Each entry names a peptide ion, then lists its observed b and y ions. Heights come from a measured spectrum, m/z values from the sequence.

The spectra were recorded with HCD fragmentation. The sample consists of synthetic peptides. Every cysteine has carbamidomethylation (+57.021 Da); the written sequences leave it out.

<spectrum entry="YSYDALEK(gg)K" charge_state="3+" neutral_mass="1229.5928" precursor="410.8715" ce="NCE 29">
<msms>
  <peak mz="147.113" I="23" label="y1"/>
  <peak mz="251.103" I="100" label="b2"/>
  <peak mz="259.650" I="1" label="y3 2+"/>
  <peak mz="316.192" I="4" label="y4 2+"/>
  <peak mz="351.711" I="1" label="y5 2+"/>
  <peak mz="389.251" I="85" label="y2"/>
  <peak mz="409.224" I="1" label="y6 2+"/>
  <peak mz="414.166" I="3" label="b3"/>
  <peak mz="490.756" I="1" label="y7 2+"/>
  <peak mz="518.293" I="91" label="y3"/>
  <peak mz="529.193" I="38" label="b4"/>
  <peak mz="534.272" I="1" label="y8 2+"/>
  <peak mz="600.230" I="14" label="b5"/>
  <peak mz="631.377" I="38" label="y4"/>
  <peak mz="702.414" I="37" label="y5"/>
  <peak mz="713.314" I="1" label="b6"/>
  <peak mz="817.441" I="54" label="y6"/>
</msms>
</spectrum>

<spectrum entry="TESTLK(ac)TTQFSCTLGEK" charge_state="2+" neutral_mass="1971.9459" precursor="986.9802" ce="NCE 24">
<msms>
  <peak mz="333.177" I="21" label="y3"/>
  <peak mz="532.261" I="7" label="b5"/>
  <peak mz="702.367" I="8" label="b6"/>
  <peak mz="721.353" I="9" label="y12 2+"/>
  <peak mz="794.371" I="20" label="y7"/>
  <peak mz="803.415" I="7" label="b7"/>
  <peak mz="871.935" I="17" label="y15 2+"/>
  <peak mz="941.440" I="45" label="y8"/>
  <peak mz="1069.498" I="28" label="y9"/>
  <peak mz="1170.546" I="43" label="y10"/>
  <peak mz="1271.594" I="100" label="y11"/>
  <peak mz="1441.699" I="59" label="y12"/>
  <peak mz="1554.783" I="9" label="y13"/>
</msms>
</spectrum>

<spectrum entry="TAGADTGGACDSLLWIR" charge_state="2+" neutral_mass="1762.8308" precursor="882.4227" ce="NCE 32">
<msms>
  <peak mz="173.092" I="31" label="b2"/>
  <peak mz="175.119" I="24" label="y1"/>
  <peak mz="230.114" I="49" label="b3"/>
  <peak mz="288.203" I="25" label="y2"/>
  <peak mz="301.151" I="9" label="b4"/>
  <peak mz="416.178" I="13" label="b5"/>
  <peak mz="474.282" I="43" label="y3"/>
  <peak mz="517.225" I="3" label="b6"/>
  <peak mz="587.366" I="20" label="y4"/>
  <peak mz="674.838" I="4" label="y12 2+"/>
  <peak mz="700.450" I="9" label="y5"/>
  <peak mz="787.482" I="39" label="y6"/>
  <peak mz="902.509" I="23" label="y7"/>
  <peak mz="1062.540" I="55" label="y8"/>
  <peak mz="1133.577" I="22" label="y9"/>
  <peak mz="1190.599" I="44" label="y10"/>
  <peak mz="1247.620" I="100" label="y11"/>
  <peak mz="1348.668" I="56" label="y12"/>
  <peak mz="1463.695" I="38" label="y13"/>
  <peak mz="1534.732" I="6" label="y14"/>
  <peak mz="1591.753" I="12" label="y15"/>
</msms>
</spectrum>

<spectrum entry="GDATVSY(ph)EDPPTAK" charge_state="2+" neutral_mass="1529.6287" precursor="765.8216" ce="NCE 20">
<msms>
  <peak mz="147.113" I="3" label="y1"/>
  <peak mz="218.150" I="5" label="y2"/>
  <peak mz="244.093" I="4" label="b3"/>
  <peak mz="345.140" I="20" label="b4"/>
  <peak mz="444.209" I="27" label="b5"/>
  <peak mz="513.303" I="78" label="y5"/>
  <peak mz="531.241" I="6" label="b6"/>
  <peak mz="544.221" I="2" label="y9 2+"/>
  <peak mz="593.755" I="14" label="y10 2+"/>
  <peak mz="628.330" I="6" label="y6"/>
  <peak mz="644.279" I="23" label="y11 2+"/>
  <peak mz="679.797" I="9" label="y12 2+"/>
  <peak mz="774.271" I="6" label="b7"/>
  <peak mz="903.313" I="2" label="b8"/>
  <peak mz="1000.402" I="19" label="y8"/>
  <peak mz="1018.340" I="44" label="b9"/>
  <peak mz="1087.434" I="100" label="y9"/>
  <peak mz="1186.503" I="30" label="y10"/>
  <peak mz="1313.493" I="2" label="b12"/>
  <peak mz="1384.530" I="3" label="b13"/>
</msms>
</spectrum>

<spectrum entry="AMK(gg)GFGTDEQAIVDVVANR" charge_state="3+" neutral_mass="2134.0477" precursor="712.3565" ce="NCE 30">
<msms>
  <peak mz="175.119" I="6" label="y1"/>
  <peak mz="203.085" I="4" label="b2"/>
  <peak mz="289.162" I="5" label="y2"/>
  <peak mz="360.199" I="17" label="y3"/>
  <peak mz="386.719" I="1" label="y7 2+"/>
  <peak mz="443.261" I="2" label="y8 2+"/>
  <peak mz="445.223" I="13" label="b3"/>
  <peak mz="459.267" I="29" label="y4"/>
  <peak mz="461.708" I="2" label="b8 2+"/>
  <peak mz="502.244" I="3" label="b4"/>
  <peak mz="526.229" I="5" label="b9 2+"/>
  <peak mz="558.336" I="29" label="y5"/>
  <peak mz="590.259" I="11" label="b10 2+"/>
  <peak mz="625.777" I="17" label="b11 2+"/>
  <peak mz="649.313" I="8" label="b5"/>
  <peak mz="673.363" I="84" label="y6"/>
  <peak mz="682.319" I="4" label="b12 2+"/>
  <peak mz="706.334" I="4" label="b6"/>
  <peak mz="731.853" I="1" label="b13 2+"/>
  <peak mz="772.431" I="100" label="y7"/>
  <peak mz="789.367" I="4" label="b14 2+"/>
  <peak mz="807.382" I="5" label="b7"/>
  <peak mz="885.515" I="38" label="y8"/>
  <peak mz="922.409" I="5" label="b8"/>
  <peak mz="956.552" I="26" label="y9"/>
  <peak mz="966.992" I="2" label="y17 2+"/>
  <peak mz="1051.451" I="6" label="b9"/>
  <peak mz="1084.611" I="3" label="y10"/>
  <peak mz="1179.510" I="4" label="b10"/>
  <peak mz="1250.547" I="16" label="b11"/>
  <peak mz="1363.631" I="2" label="b12"/>
</msms>
</spectrum>

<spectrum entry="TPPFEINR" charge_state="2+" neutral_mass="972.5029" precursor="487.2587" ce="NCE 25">
<msms>
  <peak mz="199.108" I="31" label="b2"/>
  <peak mz="296.160" I="2" label="b3"/>
  <peak mz="388.208" I="44" label="y6 2+"/>
  <peak mz="402.246" I="3" label="y3"/>
  <peak mz="436.735" I="74" label="y7 2+"/>
  <peak mz="531.289" I="6" label="y4"/>
  <peak mz="678.357" I="9" label="y5"/>
  <peak mz="775.410" I="100" label="y6"/>
  <peak mz="872.462" I="1" label="y7"/>
</msms>
</spectrum>

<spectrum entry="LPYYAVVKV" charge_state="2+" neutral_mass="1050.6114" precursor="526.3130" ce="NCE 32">
<msms>
  <peak mz="118.086" I="5" label="y1"/>
  <peak mz="211.144" I="20" label="b2"/>
  <peak mz="246.181" I="40" label="y2"/>
  <peak mz="345.250" I="15" label="y3"/>
  <peak mz="374.207" I="7" label="b3"/>
  <peak mz="421.245" I="1" label="y7 2+"/>
  <peak mz="444.318" I="8" label="y4"/>
  <peak mz="469.771" I="100" label="y8 2+"/>
  <peak mz="515.355" I="20" label="y5"/>
  <peak mz="537.271" I="4" label="b4"/>
  <peak mz="608.308" I="8" label="b5"/>
  <peak mz="678.419" I="43" label="y6"/>
  <peak mz="707.376" I="15" label="b6"/>
  <peak mz="806.445" I="5" label="b7"/>
  <peak mz="841.482" I="45" label="y7"/>
  <peak mz="938.535" I="26" label="y8"/>
</msms>
</spectrum>

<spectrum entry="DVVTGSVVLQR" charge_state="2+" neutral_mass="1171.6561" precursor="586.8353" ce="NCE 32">
<msms>
  <peak mz="175.119" I="5" label="y1"/>
  <peak mz="215.103" I="58" label="b2"/>
  <peak mz="303.178" I="5" label="y2"/>
  <peak mz="314.171" I="13" label="b3"/>
  <peak mz="415.219" I="5" label="b4"/>
  <peak mz="416.262" I="10" label="y3"/>
  <peak mz="430.253" I="1" label="y8 2+"/>
  <peak mz="479.788" I="1" label="y9 2+"/>
  <peak mz="515.330" I="20" label="y4"/>
  <peak mz="614.398" I="11" label="y5"/>
  <peak mz="701.430" I="17" label="y6"/>
  <peak mz="758.452" I="68" label="y7"/>
  <peak mz="859.500" I="100" label="y8"/>
  <peak mz="958.568" I="31" label="y9"/>
</msms>
</spectrum>

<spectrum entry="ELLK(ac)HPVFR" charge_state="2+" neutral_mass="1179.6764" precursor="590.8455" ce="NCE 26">
<msms>
  <peak mz="175.119" I="17" label="y1"/>
  <peak mz="243.134" I="32" label="b2"/>
  <peak mz="322.187" I="5" label="y2"/>
  <peak mz="328.187" I="6" label="y5 2+"/>
  <peak mz="413.240" I="34" label="y6 2+"/>
  <peak mz="469.782" I="62" label="y7 2+"/>
  <peak mz="518.309" I="100" label="y4"/>
  <peak mz="526.324" I="94" label="b4"/>
  <peak mz="655.367" I="95" label="y5"/>
  <peak mz="663.382" I="28" label="b5"/>
  <peak mz="825.473" I="45" label="y6"/>
  <peak mz="938.557" I="27" label="y7"/>
</msms>
</spectrum>

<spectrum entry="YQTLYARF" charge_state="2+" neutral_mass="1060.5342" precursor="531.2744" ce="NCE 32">
<msms>
  <peak mz="166.086" I="6" label="y1"/>
  <peak mz="292.129" I="21" label="b2"/>
  <peak mz="322.187" I="3" label="y2"/>
  <peak mz="393.177" I="5" label="b3"/>
  <peak mz="393.224" I="9" label="y3"/>
  <peak mz="556.288" I="28" label="y4"/>
  <peak mz="669.372" I="21" label="y5"/>
  <peak mz="770.420" I="100" label="y6"/>
  <peak mz="898.478" I="8" label="y7"/>
</msms>
</spectrum>

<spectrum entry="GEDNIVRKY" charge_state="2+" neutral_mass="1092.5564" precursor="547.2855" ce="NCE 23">
<msms>
  <peak mz="182.081" I="20" label="y1"/>
  <peak mz="187.071" I="29" label="b2"/>
  <peak mz="302.098" I="19" label="b3"/>
  <peak mz="310.176" I="19" label="y2"/>
  <peak mz="396.740" I="73" label="y6 2+"/>
  <peak mz="416.141" I="16" label="b4"/>
  <peak mz="454.253" I="100" label="y7 2+"/>
  <peak mz="456.749" I="28" label="b8 2+"/>
  <peak mz="466.277" I="47" label="y3"/>
  <peak mz="518.775" I="10" label="y8 2+"/>
  <peak mz="529.225" I="32" label="b5"/>
  <peak mz="565.346" I="96" label="y4"/>
  <peak mz="628.294" I="9" label="b6"/>
  <peak mz="678.430" I="22" label="y5"/>
  <peak mz="784.395" I="27" label="b7"/>
  <peak mz="792.473" I="24" label="y6"/>
  <peak mz="907.500" I="38" label="y7"/>
  <peak mz="912.490" I="17" label="b8"/>
</msms>
</spectrum>